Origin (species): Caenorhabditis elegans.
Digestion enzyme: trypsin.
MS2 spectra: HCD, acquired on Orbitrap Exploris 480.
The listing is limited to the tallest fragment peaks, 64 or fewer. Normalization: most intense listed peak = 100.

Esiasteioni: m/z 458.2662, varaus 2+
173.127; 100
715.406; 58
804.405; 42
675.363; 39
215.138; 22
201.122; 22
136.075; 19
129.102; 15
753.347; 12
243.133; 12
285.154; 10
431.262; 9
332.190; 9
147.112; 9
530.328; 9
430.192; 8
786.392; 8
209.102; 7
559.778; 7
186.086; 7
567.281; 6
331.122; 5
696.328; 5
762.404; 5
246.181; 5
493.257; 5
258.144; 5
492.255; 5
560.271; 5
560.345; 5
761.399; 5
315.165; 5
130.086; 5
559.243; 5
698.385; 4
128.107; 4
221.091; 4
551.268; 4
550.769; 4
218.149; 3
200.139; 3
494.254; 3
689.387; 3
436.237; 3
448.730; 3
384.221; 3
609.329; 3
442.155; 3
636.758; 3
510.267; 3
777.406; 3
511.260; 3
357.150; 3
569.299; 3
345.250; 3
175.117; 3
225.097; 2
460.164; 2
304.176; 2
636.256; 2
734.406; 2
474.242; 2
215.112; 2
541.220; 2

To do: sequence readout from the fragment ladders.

Precursor (2+) at m/z 458.2662: neutral mass 914.518 Da.

In the y series, reading runs from the C-terminus and begins at water plus a proton (19.018):
y1 147.112: +128.094 = K
y2 218.149: +71.037 = A
y3 332.190: +114.041 = N
y4 431.262: +99.072 = V
y5 530.328: +99.066 = V
y7 715.406: +185.078 = possibly A + N, or G + Q (order not shown)
The gap from the last y ion to the whole peptide (MH+) is 200.12, which corresponds to possibly L/I + S, or T + V (order not shown)

The b ladder begins at 1.007 (a proton) and is read from the N-terminus:
b2 201.122: +200.115 = possibly L/I + S, or T + V (order not shown)
b3 258.144: +57.022 = G
b ion 698.385: +440.241 = a gap of unknown composition
MH+ less water exceeds the last b ion by 199.13, corresponding to possibly A + K (order not shown)

Between the cleavages of b 258.144 and y 530.328, by the precursor mass: 128.06 = Q

What the steps support is {200.115}GQVVNAK; they leave the rest open.

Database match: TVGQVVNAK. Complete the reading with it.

- TV: calculated 200.116, observed 200.115
Total: 914.519 Da calculated, 914.518 Da from the precursor.

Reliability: 99%
Fragment assignments:
mz,ion
147.112,y1+
218.149,y2+
332.190,y3+
431.262,y4+
530.328,y5+
715.406,y7+
201.122,b2+
258.144,b3+
698.385,b7+
129.102,y1-H2O+
130.086,y1-NH3+
200.139,y2-H2O+
315.165,y3-NH3+
173.127,a2+
186.086,int. GQ
285.154,int. VGQ
384.221,int. VGQV